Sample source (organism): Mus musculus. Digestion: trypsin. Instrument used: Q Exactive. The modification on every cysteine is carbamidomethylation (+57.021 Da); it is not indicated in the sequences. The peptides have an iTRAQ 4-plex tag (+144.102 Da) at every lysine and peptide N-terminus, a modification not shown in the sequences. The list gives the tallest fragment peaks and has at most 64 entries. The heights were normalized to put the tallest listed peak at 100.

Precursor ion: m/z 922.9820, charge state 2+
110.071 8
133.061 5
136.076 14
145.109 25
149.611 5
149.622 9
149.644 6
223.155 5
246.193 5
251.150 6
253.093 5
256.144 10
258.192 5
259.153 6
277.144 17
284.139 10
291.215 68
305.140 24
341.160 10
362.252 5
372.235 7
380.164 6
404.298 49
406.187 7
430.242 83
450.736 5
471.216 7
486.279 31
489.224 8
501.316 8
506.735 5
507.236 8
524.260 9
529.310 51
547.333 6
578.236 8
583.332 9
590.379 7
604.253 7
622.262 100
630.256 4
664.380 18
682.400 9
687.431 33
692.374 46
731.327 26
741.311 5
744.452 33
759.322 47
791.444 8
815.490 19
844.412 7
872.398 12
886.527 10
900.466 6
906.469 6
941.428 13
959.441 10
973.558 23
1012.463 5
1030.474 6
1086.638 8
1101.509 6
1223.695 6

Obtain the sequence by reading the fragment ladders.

The neutral mass is 1843.949 Da for the 2+ precursor at m/z 922.9820.

y series | from C-terminus | start H2O + H+ (19.018):
y1 291.215: +272.197 = K(+144.10)
y2 404.298: +113.083 = L/I
y3 590.379: +186.081 = W
y4 687.431: +97.052 = P
y5 744.452: +57.021 = G
y6 815.490: +71.038 = A
y7 886.527: +71.037 = A
y8 973.558: +87.031 = S
y9 1086.638: +113.080 = L/I
y10 1223.695: +137.057 = H
Spacing between the final y ion and MH+: 621.26 = an unread stretch

The b series goes from the N-terminus, and its starting value is a proton (1.007):
b1 305.140: +304.133 = C(+57.02) with the terminal +144.10
b2 406.187: +101.047 = T
b3 507.236: +101.049 = T
b4 622.262: +115.026 = D
b5 759.322: +137.060 = H
b6 872.398: +113.076 = L/I
b7 959.441: +87.043 = S
b8 1030.474: +71.033 = A
b9 1101.509: +71.035 = A

Match = CTTDHISAAGPWLK, mass (calc.) = 1843.949 Da. The steps do not tell L from I, so the letters chosen there are not shown by the ladders.

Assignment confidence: firm
Peak assignments: [(622.262, "b4"), (291.215, "y1"), (404.298, "y2"), (759.322, "b5"), (687.431, "y4"), (744.452, "y5"), (731.327, "a5"), (145.109, "cleaved tag"), (305.140, "b1"), (973.558, "y8"), (815.490, "y6"), (277.144, "a1"), (941.428, "b7-H2O"), (872.398, "b6"), (886.527, "y7"), (284.139, "int. PW"), (959.441, "b7"), (256.144, "int. PW-CO"), (341.160, "int. GPW"), (507.236, "b3"), (1086.638, "y9"), (110.071, "imm. H"), (489.224, "b3-H2O"), (604.253, "b4-H2O"), (471.216, "b7-H2O++"), (590.379, "y3"), (406.187, "b2"), (844.412, "a6"), (1223.695, "y10"), (1030.474, "b8"), (251.150, "int. HI"), (1101.509, "b9"), (1012.463, "b8-H2O"), (741.311, "b5-H2O"), (253.093, "int. DH"), (223.155, "int. HI-CO"), (506.735, "b8-H2O++")]